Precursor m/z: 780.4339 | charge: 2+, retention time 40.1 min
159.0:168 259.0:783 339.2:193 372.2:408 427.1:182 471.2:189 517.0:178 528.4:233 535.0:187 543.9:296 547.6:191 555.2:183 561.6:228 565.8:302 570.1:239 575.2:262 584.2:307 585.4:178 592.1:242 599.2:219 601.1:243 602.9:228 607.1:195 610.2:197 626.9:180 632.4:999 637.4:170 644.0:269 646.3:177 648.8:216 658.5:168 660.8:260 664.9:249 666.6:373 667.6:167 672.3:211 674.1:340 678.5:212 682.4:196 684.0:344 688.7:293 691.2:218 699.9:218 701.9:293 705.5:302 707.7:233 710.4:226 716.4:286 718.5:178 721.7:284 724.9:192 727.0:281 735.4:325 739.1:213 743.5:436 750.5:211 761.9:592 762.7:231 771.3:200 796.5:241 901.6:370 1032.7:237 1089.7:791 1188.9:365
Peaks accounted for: 632.4 y5 | 901.6 y8 | 1032.7 y9 | 517.0 y9++ | 1089.7 y10 | 259.0 b2 | 372.2 b3 | 471.2 b4 | 528.4 b5 | 716.4 b7
Interpretation: (+57.02)-SNLVGMGVLPLQFK, medium, 75%

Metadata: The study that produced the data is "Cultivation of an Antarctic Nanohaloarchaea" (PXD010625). Recorded for this sample: run type: fraction series; organism: Candidatus Nanohaloarchaeum antarcticus with Halorubrum lacusprofundi (enrichment co-culture); material: cells (whole cell protein extract); extract: SDS-PAGE gel slice, in-gel trypsin digest; fraction: gel slice 95-175 kDa. Protease: trypsin. Mass spectrometer: Orbitrap Fusion Lumos. The fragment scans are low resolution (about ±0.5 m/z).